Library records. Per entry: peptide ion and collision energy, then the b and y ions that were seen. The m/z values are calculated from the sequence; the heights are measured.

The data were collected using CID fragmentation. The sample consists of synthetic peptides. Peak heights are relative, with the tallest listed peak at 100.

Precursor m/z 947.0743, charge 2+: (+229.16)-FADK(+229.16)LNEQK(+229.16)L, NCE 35
<peaks>
377.24 ... 6 "b1+"
448.28 ... 4 "b2+"
487.30 ... 2 "y6++"
489.36 ... 8 "y2+"
563.30 ... 41 "b3+"
574.35 ... 2 "b6++"
617.42 ... 16 "y3+"
638.87 ... 3 "b7++"
665.93 ... 100 "y7++"
702.90 ... 4 "b8++"
723.44 ... 6 "y8++"
746.46 ... 7 "y4+"
758.96 ... 10 "y9++"
860.50 ... 24 "y5+"
881.53 ... 32 "b9++"
920.56 ... 10 "b4+"
973.59 ... 9 "y6+"
1033.64 ... 8 "b5+"
1147.69 ... 9 "b6+"
1276.73 ... 18 "b7+"
1330.85 ... 36 "y7+"
1404.79 ... 9 "b8+"
1445.87 ... 5 "y8+"
1516.91 ... 6 "y9+"
</peaks>

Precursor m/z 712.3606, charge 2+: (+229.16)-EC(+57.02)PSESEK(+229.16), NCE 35
<peaks>
359.21 ... 38 "b1+"
376.28 ... 33 "y1+"
453.24 ... 1 "y6++"
505.32 ... 10 "y2+"
519.24 ... 57 "b2+"
533.26 ... 5 "y7++"
592.35 ... 56 "y3+"
616.30 ... 3 "b3+"
703.33 ... 27 "b4+"
721.39 ... 6 "y4+"
808.42 ... 12 "y5+"
832.37 ... 36 "b5+"
905.48 ... 100 "y6+"
919.40 ... 8 "b6+"
1048.45 ... 36 "b7+"
1065.51 ... 51 "y7+"
</peaks>

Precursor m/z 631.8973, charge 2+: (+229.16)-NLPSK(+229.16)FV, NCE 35
<peaks>
344.21 ... 46 "b1+"
403.75 ... 2 "y5++"
457.30 ... 53 "b2+"
460.29 ... 4 "y6++"
499.82 ... 51 "b5++"
554.35 ... 11 "b3+"
573.36 ... 48 "b6++"
622.41 ... 79 "y3+"
641.38 ... 2 "b4+"
709.44 ... 5 "y4+"
806.50 ... 100 "y5+"
919.58 ... 40 "y6+"
998.64 ... 1 "b5+"
</peaks>

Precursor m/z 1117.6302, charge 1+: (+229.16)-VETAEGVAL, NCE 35
<peaks>
329.24 ... 2 "b1+"
458.28 ... 8 "b2+"
559.31 ... 8 "y6+"
630.37 ... 13 "b4+"
759.41 ... 33 "b5+"
816.43 ... 44 "b6+"
915.50 ... 100 "b7+"
986.54 ... 64 "b8+"
</peaks>

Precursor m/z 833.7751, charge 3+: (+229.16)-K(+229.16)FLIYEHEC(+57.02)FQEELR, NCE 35
<peaks>
288.20 ... 17 "y2+"
294.22 ... 4 "b1++"
367.75 ... 15 "b2++"
411.21 ... 2 "y6++"
417.25 ... 8 "y3+"
424.29 ... 40 "b3++"
480.84 ... 41 "b4++"
491.23 ... 1 "y7++"
546.29 ... 9 "y4+"
562.37 ... 39 "b5++"
587.43 ... 12 "b1+"
624.28 ... 29 "y9++"
626.89 ... 100 "b6++"
674.35 ... 13 "y5+"
688.80 ... 6 "y10++"
695.42 ... 43 "b7++"
734.50 ... 41 "b2+"
759.94 ... 50 "b8++"
770.33 ... 18 "y11++"
821.42 ... 22 "y6+"
839.96 ... 4 "b9++"
847.58 ... 20 "b3+"
883.41 ... 2 "y13++"
913.49 ... 14 "b10++"
956.95 ... 3 "y14++"
960.66 ... 35 "b4+"
977.52 ... 29 "b11++"
981.45 ... 60 "y7+"
1042.04 ... 35 "b12++"
1106.56 ... 69 "b13++"
1110.49 ... 52 "y8+"
1123.73 ... 18 "b5+"
1163.10 ... 12 "b14++"
1247.55 ... 32 "y9+"
1252.77 ... 37 "b6+"
1376.59 ... 10 "y10+"
1389.83 ... 2 "b7+"
1518.87 ... 1 "b8+"
1539.65 ... 12 "y11+"
1652.74 ... 3 "y12+"
1765.82 ... 1 "y13+"
</peaks>

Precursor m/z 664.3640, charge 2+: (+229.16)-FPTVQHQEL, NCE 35
<peaks>
377.24 ... 9 "b1+"
389.20 ... 2 "y3+"
470.27 ... 14 "b6++"
526.26 ... 13 "y4+"
534.30 ... 67 "b7++"
575.34 ... 3 "b3+"
598.82 ... 100 "b8++"
654.32 ... 1 "y5+"
674.41 ... 6 "b4+"
753.39 ... 1 "y6+"
802.47 ... 29 "b5+"
939.52 ... 20 "b6+"
951.49 ... 7 "y8+"
</peaks>

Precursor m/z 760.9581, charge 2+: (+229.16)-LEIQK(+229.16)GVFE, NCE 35
<peaks>
295.13 ... 1 "y2+"
343.25 ... 17 "b1+"
472.30 ... 37 "b2+"
525.31 ... 1 "y7++"
535.85 ... 30 "b5++"
564.36 ... 55 "b6++"
585.38 ... 17 "b3+"
589.83 ... 2 "y8++"
613.90 ... 100 "b7++"
687.43 ... 58 "b8++"
713.44 ... 18 "b4+"
808.48 ... 14 "y5+"
936.54 ... 13 "y6+"
1049.62 ... 24 "y7+"
1070.70 ... 5 "b5+"
1127.72 ... 2 "b6+"
1178.66 ... 18 "y8+"
1226.79 ... 2 "b7+"
</peaks>

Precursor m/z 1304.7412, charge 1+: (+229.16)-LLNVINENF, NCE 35
<peaks>
456.34 ... 16 "b2+"
523.21 ... 1 "y4+"
570.38 ... 59 "b3+"
669.45 ... 77 "b4+"
782.53 ... 83 "b5+"
896.58 ... 50 "b6+"
962.49 ... 2 "y8+"
1025.62 ... 100 "b7+"
1139.66 ... 78 "b8+"
</peaks>

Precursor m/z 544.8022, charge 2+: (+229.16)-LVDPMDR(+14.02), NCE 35
<peaks>
189.13 ... 8 "y1+"
343.25 ... 5 "b1+"
442.32 ... 4 "b2+"
532.25 ... 92 "y4+"
557.35 ... 100 "b3+"
647.28 ... 1 "y5+"
746.35 ... 2 "y6+"
785.44 ... 2 "b5+"
900.47 ... 13 "b6+"
</peaks>

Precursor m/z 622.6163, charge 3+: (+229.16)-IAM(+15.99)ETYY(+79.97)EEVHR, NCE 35
<peaks>
175.12 ... 5 "y1+"
206.13 ... 2 "y3++"
270.65 ... 3 "y4++"
312.18 ... 37 "y2+"
335.17 ... 6 "y5++"
343.25 ... 18 "b1+"
411.25 ... 33 "y3+"
414.29 ... 30 "b2+"
456.68 ... 37 "y6++"
538.22 ... 100 "y7++"
540.29 ... 48 "y4+"
561.33 ... 37 "b3+"
588.74 ... 56 "y8++"
653.26 ... 11 "y9++"
669.33 ... 51 "y5+"
690.37 ... 41 "b4+"
726.78 ... 4 "y10++"
762.30 ... 5 "y11++"
791.42 ... 71 "b5+"
846.36 ... 45 "b11++"
912.36 ... 79 "y6+"
954.48 ... 40 "b6+"
1075.42 ... 39 "y7+"
1176.47 ... 5 "y8+"
1197.51 ... 7 "b7+"
1326.55 ... 3 "b8+"
1455.60 ... 2 "b9+"
1554.66 ... 3 "b10+"
</peaks>